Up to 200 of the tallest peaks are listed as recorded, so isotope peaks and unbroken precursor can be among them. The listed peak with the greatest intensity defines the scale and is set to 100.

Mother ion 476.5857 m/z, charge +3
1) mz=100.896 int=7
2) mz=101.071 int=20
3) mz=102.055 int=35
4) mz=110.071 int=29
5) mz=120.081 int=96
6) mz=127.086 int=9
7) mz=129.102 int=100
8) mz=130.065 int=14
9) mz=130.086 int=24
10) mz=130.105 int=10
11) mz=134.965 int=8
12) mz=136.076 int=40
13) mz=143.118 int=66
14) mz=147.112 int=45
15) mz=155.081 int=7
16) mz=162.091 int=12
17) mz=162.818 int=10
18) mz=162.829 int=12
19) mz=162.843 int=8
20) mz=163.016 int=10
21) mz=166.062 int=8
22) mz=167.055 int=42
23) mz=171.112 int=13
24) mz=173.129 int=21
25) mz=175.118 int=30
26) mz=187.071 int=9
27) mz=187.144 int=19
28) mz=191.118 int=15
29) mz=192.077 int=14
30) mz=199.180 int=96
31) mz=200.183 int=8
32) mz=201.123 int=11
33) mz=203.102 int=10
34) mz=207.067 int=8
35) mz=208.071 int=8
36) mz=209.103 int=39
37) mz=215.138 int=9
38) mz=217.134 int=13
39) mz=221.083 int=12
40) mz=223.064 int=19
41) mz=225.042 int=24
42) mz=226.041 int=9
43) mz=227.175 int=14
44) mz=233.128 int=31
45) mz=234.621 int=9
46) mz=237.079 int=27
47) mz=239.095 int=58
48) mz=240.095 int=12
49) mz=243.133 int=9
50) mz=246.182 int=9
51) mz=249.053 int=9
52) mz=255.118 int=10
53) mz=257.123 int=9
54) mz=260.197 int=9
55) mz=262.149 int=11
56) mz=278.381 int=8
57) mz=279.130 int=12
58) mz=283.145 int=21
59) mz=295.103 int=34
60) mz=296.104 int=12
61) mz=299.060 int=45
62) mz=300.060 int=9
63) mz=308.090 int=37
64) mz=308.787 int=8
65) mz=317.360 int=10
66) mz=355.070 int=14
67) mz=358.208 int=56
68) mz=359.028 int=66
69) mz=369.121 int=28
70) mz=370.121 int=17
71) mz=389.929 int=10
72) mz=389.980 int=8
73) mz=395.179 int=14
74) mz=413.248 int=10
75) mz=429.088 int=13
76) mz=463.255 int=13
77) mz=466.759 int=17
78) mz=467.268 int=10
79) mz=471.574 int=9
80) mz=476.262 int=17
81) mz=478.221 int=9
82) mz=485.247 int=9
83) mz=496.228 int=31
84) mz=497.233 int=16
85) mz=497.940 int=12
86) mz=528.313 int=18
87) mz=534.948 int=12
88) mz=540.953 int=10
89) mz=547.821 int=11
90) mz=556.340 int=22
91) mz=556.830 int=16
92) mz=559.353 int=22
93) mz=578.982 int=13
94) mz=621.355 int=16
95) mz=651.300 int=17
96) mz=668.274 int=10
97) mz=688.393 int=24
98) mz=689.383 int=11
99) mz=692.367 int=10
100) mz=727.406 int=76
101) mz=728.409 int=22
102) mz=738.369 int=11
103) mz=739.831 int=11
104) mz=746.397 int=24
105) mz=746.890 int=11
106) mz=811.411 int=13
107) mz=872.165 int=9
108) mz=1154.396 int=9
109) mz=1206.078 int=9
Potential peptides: {"AHWTPFEGQKVK": "secure"}
Calculated monoisotopic mass: 1426.7357 Da
Explained intensity: 25%
Bonds covered: 7 of 11
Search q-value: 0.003
Taxon: Homo sapiens
Interpreted peaks: y1 147.112, y2 246.182, y5 559.353, y6 688.393, y8++ 466.759, b2 209.103, b3 395.179, b4 496.228, y1-H2O 129.102, y1-NH3 130.086, b4-H2O 478.221, immonium Q 101.071, immonium E 102.055, immonium H 110.071, immonium F 120.081, y1-H2O isotope 130.105, b4 isotope 497.233

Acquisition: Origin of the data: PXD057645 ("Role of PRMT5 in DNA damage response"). Source organism: Homo sapiens. Protease: trypsin. Acquired on Orbitrap Exploris 240 with HCD.